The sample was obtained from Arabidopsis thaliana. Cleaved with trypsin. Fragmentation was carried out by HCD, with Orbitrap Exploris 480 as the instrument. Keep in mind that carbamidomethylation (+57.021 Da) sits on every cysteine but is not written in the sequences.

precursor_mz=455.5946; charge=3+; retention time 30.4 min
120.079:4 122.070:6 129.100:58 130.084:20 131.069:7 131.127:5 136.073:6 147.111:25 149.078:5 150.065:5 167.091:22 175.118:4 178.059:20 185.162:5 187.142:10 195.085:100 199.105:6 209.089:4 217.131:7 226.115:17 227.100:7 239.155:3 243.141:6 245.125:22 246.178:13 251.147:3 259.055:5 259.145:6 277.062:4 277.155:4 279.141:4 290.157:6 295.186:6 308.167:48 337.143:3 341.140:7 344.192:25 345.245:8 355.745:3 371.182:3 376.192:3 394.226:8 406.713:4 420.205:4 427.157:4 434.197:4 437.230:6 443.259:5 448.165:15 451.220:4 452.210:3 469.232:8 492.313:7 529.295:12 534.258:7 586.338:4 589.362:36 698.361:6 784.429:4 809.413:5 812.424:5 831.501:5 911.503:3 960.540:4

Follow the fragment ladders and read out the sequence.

The neutral mass is 1363.762 Da for the 3+ precursor at m/z 455.5946.

y ions, from the C-terminus, starting at water plus a proton (19.018):
y1 147.111: +128.093 = K
y2 246.178: +99.067 = V
y3 345.245: +99.067 = V
y4 492.313: +147.068 = F
y5 589.362: +97.049 = P
y7 831.501: +242.139 = perhaps E + L/I, or K + N (order unknown)
y8 960.540: +129.039 = E
What is left from the last y ion to MH+: 404.23 = a stretch that the mass alone does not identify

b ions, from the N-terminus, starting at a proton (1.007):
b2 195.085: +194.078 = perhaps G + H (order unknown)
b3 308.167: +113.082 = L/I
b5 534.258: +226.091 = perhaps E + P (order unknown)

From b 308.167, y 960.540 and the neutral mass: 97.07 = P

So far the sequence reads [194.078]LPE[242.139]PFVVK, with masses in place of the unread parts. L = Leu or Ile.

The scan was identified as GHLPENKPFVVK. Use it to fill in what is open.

194.078 Da is GH, whose residues add up to 194.080.
242.139 Da is NK, whose residues add up to 242.138.
The peptide's calculated mass is 1363.761 Da.

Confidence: 99%
Peaks accounted for: 120.079 imm. F; 129.100 y1-H2O; 130.084 y1-NH3; 147.111 y1; 167.091 a2; 195.085 b2; 199.105 int PE-CO; 209.089 int PE-H2O; 217.131 int PF-CO; 227.100 int PE; 243.141 int NK; 245.125 int PF; 246.178 y2; 251.147 int HL; 290.157 b3-H2O; 295.186 y5++; 308.167 b3; 341.140 int PEN; 344.192 int PFV; 345.245 y3; 437.230 b8++; 443.259 int PFVV; 469.232 int PENK; 492.313 y4; 529.295 y9++; 534.258 b5; 589.362 y5; 831.501 y7; 960.540 y8